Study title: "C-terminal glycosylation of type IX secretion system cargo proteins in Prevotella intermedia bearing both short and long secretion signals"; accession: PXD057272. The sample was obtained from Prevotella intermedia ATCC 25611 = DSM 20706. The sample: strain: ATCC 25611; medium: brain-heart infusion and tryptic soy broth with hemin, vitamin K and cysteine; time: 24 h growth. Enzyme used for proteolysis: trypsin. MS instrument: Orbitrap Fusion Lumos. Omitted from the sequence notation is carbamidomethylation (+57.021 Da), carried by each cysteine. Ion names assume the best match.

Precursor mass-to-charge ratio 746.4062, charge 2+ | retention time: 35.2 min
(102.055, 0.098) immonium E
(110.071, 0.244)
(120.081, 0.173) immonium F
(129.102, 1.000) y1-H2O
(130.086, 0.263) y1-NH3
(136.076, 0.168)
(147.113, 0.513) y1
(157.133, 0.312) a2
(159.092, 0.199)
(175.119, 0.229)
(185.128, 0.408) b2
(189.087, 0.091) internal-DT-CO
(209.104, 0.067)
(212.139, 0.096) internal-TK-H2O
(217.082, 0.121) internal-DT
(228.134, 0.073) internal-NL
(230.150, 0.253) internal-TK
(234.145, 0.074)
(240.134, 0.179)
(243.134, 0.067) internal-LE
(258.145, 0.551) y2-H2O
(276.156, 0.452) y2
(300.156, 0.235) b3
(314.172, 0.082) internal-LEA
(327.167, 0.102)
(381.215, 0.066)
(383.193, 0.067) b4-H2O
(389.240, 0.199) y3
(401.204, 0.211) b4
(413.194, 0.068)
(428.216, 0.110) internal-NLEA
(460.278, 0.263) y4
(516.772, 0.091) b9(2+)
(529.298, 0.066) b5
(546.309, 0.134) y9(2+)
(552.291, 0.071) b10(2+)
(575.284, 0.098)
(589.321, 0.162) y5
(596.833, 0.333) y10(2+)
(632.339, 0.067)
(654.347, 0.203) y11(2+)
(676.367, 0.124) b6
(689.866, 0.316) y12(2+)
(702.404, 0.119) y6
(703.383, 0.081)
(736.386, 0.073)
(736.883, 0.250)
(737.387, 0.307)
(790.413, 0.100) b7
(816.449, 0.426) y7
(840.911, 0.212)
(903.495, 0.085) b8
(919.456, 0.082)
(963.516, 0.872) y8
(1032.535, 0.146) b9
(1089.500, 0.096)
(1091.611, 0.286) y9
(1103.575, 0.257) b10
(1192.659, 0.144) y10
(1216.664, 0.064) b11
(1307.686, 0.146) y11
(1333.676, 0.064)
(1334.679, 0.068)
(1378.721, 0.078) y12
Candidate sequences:
- IADTKFNLEAIEK (secure)
Chemical formula: C67H110N16O22
Calculated monoisotopic mass: 1490.7981 Da
Mass error: -0.1 ppm
Protein match: Glutamine-dependent NAD(+) synthetase (nadE, A0A2D3LMP4)